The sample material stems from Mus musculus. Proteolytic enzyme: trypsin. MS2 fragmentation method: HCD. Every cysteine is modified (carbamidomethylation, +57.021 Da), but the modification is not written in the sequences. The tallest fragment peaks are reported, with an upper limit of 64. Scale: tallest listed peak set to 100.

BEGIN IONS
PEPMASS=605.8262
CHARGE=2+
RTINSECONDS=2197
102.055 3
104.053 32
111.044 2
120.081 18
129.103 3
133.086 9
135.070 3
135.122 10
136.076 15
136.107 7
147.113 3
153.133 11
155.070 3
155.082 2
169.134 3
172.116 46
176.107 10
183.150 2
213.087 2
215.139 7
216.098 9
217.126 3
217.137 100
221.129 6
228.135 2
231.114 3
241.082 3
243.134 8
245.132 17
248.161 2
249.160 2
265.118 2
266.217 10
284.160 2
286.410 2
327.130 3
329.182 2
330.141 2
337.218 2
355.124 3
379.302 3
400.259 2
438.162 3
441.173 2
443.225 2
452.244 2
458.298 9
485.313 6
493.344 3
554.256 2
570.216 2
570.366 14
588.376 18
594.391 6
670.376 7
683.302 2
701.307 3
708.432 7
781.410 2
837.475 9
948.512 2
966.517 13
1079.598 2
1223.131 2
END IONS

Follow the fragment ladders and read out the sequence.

Neutral mass 1209.638 Da (precursor m/z 605.8262, 2+).

Start at 19.018 (water plus a proton) and follow the y series from the C-terminus:
y1 153.133: +134.115 = K(+6.02)
y2 266.217: +113.084 = L/I
y3 379.302: +113.085 = L/I
y4 493.344: +114.042 = N
y5 594.391: +101.047 = T
y6 708.432: +114.041 = N
y7 837.475: +129.043 = E
y8 966.517: +129.042 = E
y9 1079.598: +113.081 = L/I
The gap from the last y ion to the whole peptide (MH+) is 131.05, which corresponds to M

The matched sequence, MLEENTNILK(+6.02), has a theoretical mass of 1209.637 Da. The ladders do not distinguish L from I.

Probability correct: 99%
Fragment ions: y1 (153.133), y2 (266.217), y3 (379.302), y4 (493.344), y5 (594.391), y6 (708.432), y7 (837.475), y8 (966.517), y9 (1079.598), b2 (245.132), y1-H2O (135.122), y1-NH3 (136.107), y8-H2O (948.512), a2 (217.137), int LE-CO (215.139), int NT (216.098), int NI (228.135), int LE (243.134), int TNI (329.182), int NTN (330.141), int NTNI (443.225), Imm-E (102.055), Imm-M (104.053)